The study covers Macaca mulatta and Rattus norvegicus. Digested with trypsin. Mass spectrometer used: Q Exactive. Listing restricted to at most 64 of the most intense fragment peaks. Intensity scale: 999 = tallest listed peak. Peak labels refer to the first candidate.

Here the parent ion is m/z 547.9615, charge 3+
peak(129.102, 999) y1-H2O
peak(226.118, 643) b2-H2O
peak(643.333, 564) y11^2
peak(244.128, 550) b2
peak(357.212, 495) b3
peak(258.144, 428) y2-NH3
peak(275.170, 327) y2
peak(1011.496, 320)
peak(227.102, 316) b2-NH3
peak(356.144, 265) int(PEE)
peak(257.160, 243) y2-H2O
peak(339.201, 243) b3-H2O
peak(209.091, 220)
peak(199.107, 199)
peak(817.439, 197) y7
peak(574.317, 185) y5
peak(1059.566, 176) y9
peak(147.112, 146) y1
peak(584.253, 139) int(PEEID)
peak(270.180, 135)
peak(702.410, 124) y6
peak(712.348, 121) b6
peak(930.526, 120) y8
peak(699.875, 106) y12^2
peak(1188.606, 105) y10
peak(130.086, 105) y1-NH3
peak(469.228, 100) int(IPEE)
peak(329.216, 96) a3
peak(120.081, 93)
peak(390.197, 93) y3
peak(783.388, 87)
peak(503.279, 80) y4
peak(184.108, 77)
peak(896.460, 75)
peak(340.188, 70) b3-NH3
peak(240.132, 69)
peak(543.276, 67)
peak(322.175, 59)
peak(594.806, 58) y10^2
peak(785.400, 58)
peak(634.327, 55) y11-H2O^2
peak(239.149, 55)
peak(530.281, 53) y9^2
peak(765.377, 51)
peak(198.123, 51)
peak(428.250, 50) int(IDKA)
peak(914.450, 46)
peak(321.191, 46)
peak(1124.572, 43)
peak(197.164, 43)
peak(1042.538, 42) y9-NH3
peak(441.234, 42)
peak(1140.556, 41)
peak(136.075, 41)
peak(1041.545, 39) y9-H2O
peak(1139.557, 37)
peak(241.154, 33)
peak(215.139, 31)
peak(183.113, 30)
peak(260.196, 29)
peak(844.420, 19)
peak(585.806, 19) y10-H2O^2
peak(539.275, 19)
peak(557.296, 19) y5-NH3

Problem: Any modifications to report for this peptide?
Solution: No reportable modification.

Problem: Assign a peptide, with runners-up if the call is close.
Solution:
  DKIPEEIDKALDQK, probability 0.99

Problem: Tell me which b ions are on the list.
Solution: b2, b3 and b6.